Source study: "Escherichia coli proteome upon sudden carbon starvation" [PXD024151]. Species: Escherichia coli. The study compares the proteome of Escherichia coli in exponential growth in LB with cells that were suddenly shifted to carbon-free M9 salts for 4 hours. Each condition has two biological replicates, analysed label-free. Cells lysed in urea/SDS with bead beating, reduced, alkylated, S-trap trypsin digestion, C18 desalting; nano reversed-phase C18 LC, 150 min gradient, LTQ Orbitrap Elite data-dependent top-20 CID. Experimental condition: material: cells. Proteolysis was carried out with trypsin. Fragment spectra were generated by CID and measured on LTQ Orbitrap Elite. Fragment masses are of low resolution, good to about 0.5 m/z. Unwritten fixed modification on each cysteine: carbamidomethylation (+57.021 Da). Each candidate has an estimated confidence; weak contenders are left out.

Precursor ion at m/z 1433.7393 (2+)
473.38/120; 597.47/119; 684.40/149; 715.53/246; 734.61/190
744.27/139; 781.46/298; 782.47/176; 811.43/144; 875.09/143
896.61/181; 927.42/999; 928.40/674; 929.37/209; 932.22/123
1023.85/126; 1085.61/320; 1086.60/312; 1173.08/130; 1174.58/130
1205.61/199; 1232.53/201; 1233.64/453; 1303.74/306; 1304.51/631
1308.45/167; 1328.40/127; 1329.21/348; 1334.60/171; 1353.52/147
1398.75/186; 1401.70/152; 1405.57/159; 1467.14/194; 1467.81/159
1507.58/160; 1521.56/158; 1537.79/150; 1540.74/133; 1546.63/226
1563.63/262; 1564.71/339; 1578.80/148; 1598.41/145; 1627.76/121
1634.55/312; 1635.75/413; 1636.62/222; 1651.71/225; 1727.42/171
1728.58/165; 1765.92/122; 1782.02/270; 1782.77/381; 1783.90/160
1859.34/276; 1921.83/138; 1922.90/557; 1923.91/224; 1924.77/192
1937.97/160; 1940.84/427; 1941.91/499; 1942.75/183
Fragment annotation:
927.42  y_9
1085.61  y_11 +GT
1232.53  y_12 +F
1303.74  y_13 +A
1537.79  y_15 +AY
1765.92  y_17 +DI
473.38  b_4
715.53  b_7 +AGN
1563.63  b_15
1782.02  b_17 +AF
896.61  b_9-NH3
1546.63  b_15-NH3
1921.83  b_19-H2O
1922.90  b_19-NH3
928.40  y_9 13C
1923.91  b_19-NH3 13C
Sequence: VIPYAGNVVTSDIAYAFGTPPSDAEAIK
Confidence in the match: fairly confident, 90%
Mods: none | Chemical formula: C131H200N30O42 | Monoisotopic mass: 2865.4436 Da | Precursor error: +7.1 ppm | Bond coverage: 8 of 27 | Protein match: Cell division protein FtsA (ftsA, P0ABH2) | Organism: Escherichia coli | Observed mass: 2865.464 Da | Stretches of unproven order: V1-Y4, A5-N7, V8-S11, D12-I13, A14-Y15, G18-T19, P20-K28